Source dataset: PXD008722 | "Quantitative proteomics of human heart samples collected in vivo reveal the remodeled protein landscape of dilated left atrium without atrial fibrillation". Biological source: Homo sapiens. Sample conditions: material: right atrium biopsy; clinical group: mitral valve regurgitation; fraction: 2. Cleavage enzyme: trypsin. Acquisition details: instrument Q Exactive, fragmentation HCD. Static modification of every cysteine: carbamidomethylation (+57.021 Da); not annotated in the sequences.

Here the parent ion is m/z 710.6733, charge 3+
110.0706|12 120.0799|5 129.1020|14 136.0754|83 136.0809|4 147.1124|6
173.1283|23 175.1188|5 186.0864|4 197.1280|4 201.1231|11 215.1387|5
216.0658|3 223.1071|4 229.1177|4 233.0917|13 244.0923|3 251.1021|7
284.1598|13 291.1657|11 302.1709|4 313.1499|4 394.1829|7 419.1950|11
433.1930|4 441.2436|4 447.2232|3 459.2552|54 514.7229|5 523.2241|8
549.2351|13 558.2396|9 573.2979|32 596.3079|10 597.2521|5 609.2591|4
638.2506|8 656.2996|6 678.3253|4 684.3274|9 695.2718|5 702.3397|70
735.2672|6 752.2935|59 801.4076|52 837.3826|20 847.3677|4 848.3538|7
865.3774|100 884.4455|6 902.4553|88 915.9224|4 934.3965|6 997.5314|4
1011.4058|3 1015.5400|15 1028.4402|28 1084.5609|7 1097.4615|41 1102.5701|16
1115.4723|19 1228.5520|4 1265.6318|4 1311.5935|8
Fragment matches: 147.1124 -> y1 +K; 291.1657 -> y3 +GS; 459.2552 -> y5 +PA; 573.2979 -> y6 +N; 702.3397 -> y7 +E; 801.4076 -> y8 +V; 902.4553 -> y9 +T; 1015.5400 -> y10 +L; 1102.5701 -> y11 +S; 1265.6318 -> y12 +Y; 186.0864 -> b2 +NA; 394.1829 -> b4 +AH; 523.2241 -> b5 +E; 638.2506 -> b6 +D; 695.2718 -> b7 +G; 752.2935 -> b8 +G; 865.3774 -> b9 +I; 433.1930 -> b9 2+; 1028.4402 -> b10 +Y; 514.7229 -> b10 2+; 1115.4723 -> b11 +S; 558.2396 -> b11 2+; 1228.5520 -> b12 +L; 129.1020 -> y1-H2O; 441.2436 -> y5-H2O; 684.3274 -> y7-H2O; 884.4455 -> y9-H2O; 997.5314 -> y10-H2O; 1084.5609 -> y11-H2O; 735.2672 -> b8-NH3; 847.3677 -> b9-H2O; 848.3538 -> b9-NH3; 1011.4058 -> b10-NH3; 1097.4615 -> b11-H2O; 549.2351 -> b11-H2O 2+; 1311.5935 -> b13-H2O; 656.2996 -> b13-H2O 2+; 837.3826 -> a9; 173.1283 -> int SL-CO; 197.1280 -> int LT-H2O; 201.1231 -> int SL; 215.1387 -> int LT; 223.1071 -> int YS-CO; 229.1177 -> int VE; 233.0917 -> int YS-H2O; 244.0923 -> int EN; 251.1021 -> int YS; 284.1598 -> int SLT-H2O; 302.1709 -> int SLT; 313.1499 -> int PAGS; 110.0706 -> imm. H; 136.0754 -> imm. Y
Ranked matches:
1. NAAHEDGGIYSLTVENPAGSK (near certain, 99%)
PTMs: none
Elemental formula: C90H140N26O34
Theoretical neutral mass: 2129.0025 Da
Precursor mass error: -2.1 ppm
Bonds covered: 16 of 20
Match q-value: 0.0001
Taxon: Homo sapiens
Precursor neutral mass: 2128.998 Da